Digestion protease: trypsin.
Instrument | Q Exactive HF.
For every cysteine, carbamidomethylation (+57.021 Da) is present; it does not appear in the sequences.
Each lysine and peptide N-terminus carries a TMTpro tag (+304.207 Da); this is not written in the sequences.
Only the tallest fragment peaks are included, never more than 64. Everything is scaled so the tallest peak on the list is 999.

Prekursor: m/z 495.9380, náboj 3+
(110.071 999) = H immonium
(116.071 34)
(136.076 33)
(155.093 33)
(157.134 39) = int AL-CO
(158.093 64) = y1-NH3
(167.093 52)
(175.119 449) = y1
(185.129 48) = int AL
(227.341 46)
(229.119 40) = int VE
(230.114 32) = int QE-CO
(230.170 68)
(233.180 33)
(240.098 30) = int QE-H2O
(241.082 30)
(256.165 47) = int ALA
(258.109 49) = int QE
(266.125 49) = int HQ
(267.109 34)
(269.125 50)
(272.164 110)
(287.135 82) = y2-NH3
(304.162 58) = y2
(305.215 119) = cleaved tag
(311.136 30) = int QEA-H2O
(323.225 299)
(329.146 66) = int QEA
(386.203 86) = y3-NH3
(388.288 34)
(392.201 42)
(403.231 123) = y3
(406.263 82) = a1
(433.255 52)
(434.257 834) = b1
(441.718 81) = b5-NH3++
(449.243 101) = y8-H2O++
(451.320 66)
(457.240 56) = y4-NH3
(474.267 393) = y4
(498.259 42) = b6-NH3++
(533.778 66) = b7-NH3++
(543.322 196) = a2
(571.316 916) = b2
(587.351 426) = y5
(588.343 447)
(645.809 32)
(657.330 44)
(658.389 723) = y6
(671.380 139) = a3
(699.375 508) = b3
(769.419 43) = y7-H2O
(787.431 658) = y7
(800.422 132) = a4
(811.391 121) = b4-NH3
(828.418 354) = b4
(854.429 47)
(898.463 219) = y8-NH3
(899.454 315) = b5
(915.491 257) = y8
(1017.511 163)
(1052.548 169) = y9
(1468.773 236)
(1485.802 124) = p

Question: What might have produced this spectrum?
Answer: EHQEALAVER
How sure: 99%